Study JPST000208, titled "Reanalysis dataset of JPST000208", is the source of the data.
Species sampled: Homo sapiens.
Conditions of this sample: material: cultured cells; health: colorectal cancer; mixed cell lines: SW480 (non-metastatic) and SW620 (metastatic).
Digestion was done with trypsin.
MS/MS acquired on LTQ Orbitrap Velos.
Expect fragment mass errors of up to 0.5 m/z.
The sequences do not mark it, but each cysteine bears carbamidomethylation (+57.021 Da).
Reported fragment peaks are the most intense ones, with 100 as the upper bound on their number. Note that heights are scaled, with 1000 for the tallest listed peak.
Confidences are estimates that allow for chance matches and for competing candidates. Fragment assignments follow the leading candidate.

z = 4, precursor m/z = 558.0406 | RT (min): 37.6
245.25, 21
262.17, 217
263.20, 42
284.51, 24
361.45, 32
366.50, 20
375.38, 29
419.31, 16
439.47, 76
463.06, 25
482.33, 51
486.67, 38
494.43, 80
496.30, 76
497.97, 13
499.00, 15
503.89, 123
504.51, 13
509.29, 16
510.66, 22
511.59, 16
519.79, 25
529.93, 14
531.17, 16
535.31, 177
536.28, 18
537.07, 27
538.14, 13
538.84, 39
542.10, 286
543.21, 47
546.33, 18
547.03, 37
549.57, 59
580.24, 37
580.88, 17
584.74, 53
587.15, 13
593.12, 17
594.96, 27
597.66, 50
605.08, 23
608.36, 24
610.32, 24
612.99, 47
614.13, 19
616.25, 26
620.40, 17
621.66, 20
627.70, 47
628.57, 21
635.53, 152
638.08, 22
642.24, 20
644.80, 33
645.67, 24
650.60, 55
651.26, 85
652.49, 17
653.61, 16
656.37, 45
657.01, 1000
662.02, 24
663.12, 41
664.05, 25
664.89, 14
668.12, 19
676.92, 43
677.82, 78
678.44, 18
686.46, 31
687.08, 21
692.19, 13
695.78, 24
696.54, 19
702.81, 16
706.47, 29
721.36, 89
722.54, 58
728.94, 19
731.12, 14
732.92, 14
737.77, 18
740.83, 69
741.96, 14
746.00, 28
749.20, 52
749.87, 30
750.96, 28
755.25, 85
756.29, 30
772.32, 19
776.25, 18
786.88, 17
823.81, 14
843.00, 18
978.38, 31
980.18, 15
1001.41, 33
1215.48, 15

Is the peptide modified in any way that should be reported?
Yes. Modification(s): oxidation on M12.

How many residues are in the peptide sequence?
The peptide has 19 residues.

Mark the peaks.
262.17 is y2; 535.31 is y5; 721.36 is y6; 538.84 is y9^2+; 676.92 is y11^2+; 740.83 is y12^2+; 494.43 is y12^3+; 686.46 is b12^2+; 755.25 is b13^2+; 657.01 is b17^3+; 536.28 is y5 isotope

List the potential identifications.
1. TLRGHLAKIYAM(+15.99)HWGTDSR - 99%

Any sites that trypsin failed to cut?
2, after R3 and K8.

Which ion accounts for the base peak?
That's b17^3+ at m/z 657.01, in other words the first 17 residues (TLRGHLAKIYAMHWGTD), charge 3+.